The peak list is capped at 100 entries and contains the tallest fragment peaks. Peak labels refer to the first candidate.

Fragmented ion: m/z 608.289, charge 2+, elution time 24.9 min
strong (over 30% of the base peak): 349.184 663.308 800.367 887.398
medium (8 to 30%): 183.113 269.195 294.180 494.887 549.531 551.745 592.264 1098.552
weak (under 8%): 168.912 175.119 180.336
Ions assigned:
ion	m/z
y1	175.119
y3	349.184
y5	592.264
y6	663.308
y7	800.367
y8	887.398
y10++	551.745
b2-H2O	183.113
Peptide call: LSQSHAQDSSR
How sure: 0.99
Mods: none; Elemental formula: C47H78N18O20; Explained intensity: 82%; Bonds covered: 7 of 10; Observed mass: 1214.563 Da; Order taken from the database: S2-Q3, Q7-D8

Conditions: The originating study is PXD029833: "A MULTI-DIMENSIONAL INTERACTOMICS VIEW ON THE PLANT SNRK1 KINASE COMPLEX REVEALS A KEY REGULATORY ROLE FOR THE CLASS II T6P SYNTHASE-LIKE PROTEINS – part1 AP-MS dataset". The sample is from Arabidopsis thaliana. The study maps the protein interaction landscape of the plant SnRK1 kinase complex in Arabidopsis. This part holds affinity purification–mass spectrometry runs of GSrhino-tagged SnRK1 subunits and interactors, expressed in cell cultures or seedlings, with some experiments using DSP cross-linking or digitonin. The peptides result from digestion with trypsin.